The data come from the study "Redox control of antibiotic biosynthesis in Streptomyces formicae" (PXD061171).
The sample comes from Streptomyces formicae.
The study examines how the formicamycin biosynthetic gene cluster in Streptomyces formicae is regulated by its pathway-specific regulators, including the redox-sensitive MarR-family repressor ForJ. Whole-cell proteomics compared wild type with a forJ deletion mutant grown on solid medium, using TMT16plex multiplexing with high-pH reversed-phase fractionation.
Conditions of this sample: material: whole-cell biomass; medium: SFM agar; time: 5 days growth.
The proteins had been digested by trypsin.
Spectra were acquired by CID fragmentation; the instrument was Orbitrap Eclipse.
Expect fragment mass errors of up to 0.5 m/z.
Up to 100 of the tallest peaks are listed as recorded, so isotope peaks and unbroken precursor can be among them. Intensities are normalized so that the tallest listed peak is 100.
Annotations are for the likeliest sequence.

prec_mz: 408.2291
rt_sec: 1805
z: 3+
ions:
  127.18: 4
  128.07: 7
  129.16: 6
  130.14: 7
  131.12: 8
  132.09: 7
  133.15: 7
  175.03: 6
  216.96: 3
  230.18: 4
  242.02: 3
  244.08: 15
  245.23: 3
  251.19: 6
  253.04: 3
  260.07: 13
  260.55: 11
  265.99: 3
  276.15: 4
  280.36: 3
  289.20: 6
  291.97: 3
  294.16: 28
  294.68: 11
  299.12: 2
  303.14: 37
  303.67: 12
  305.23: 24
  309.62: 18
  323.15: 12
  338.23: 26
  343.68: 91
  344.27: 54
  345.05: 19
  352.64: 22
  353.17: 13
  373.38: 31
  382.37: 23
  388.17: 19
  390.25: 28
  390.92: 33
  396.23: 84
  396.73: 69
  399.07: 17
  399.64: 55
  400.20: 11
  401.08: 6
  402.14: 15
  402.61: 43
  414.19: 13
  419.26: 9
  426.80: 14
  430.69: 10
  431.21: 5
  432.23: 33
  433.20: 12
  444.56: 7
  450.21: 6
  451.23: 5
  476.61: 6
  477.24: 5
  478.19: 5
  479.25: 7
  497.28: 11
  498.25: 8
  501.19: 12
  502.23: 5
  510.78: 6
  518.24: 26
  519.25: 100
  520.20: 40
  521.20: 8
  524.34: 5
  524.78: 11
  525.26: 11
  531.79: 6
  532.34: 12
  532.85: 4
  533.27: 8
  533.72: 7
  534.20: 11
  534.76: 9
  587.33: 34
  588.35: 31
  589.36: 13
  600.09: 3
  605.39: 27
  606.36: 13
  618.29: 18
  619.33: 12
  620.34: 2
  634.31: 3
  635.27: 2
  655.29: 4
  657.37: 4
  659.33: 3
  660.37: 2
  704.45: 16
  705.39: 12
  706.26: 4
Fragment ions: y1 at 175.03 | y5 2+ at 260.07 | b4-H2O 2+ at 343.68 | b4 2+ at 352.64 | precursor-H2O 3+ at 402.61 | y4 at 432.23 | y5 at 519.25 | y5 13C at 520.20 | b8 2+ at 524.78 | b2 at 532.34 | b4 at 704.45
Rank 1: [TMTpro]-QVDGSGLSR
How sure: fair, 80%
Could also be: [TMTpro]-QVGDSGLSR (speculative, 10%)
Measured neutral mass: 1221.665 Da